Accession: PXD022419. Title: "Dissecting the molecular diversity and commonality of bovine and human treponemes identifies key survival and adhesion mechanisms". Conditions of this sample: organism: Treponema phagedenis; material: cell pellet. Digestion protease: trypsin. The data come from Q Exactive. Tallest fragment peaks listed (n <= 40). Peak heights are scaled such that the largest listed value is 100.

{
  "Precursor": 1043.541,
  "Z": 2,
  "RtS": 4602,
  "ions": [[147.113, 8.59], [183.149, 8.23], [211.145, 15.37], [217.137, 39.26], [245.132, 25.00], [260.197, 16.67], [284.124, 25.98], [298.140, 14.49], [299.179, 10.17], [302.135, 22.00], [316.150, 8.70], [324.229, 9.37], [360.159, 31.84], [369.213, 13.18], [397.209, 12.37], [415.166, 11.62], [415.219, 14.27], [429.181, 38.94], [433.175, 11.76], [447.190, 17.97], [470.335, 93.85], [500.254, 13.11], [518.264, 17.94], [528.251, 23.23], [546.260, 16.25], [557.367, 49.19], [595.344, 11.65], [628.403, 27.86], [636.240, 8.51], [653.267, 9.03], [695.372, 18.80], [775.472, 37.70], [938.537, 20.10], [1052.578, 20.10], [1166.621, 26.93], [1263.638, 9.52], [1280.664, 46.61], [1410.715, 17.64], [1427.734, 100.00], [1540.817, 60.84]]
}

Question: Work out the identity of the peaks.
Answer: y1 147.113 | internal-PL-CO 183.149 | internal-PL 211.145 | a2 217.137 | b2 245.132 | y2 260.197 | internal-DSV-H2O 284.124 | internal-LDS-H2O 298.140 | internal-DSV 302.135 | internal-LDS 316.150 | internal-PLI 324.229 | b3 360.159 | internal-ASPL 369.213 | internal-LDSV 415.219 | b4-H2O 429.181 | b4 447.190 | y4 470.335 | a5 518.264 | b5-H2O 528.251 | b5 546.260 | y5 557.367 | y6 628.403 | y7 775.472 | y8 938.537 | y9 1052.578 | y10 1166.621 | y11-NH3 1263.638 | y11 1280.664 | y12-NH3 1410.715 | y12 1427.734 | y13 1540.817

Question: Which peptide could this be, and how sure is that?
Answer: {"MLDSVIFNNNYFASPLIK": 0.99}

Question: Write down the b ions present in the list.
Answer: b2, b3, b4 and b5.

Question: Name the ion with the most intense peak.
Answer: m/z 1427.734 is y12: the last 12 residues (FNNNYFASPLIK), charge 1+.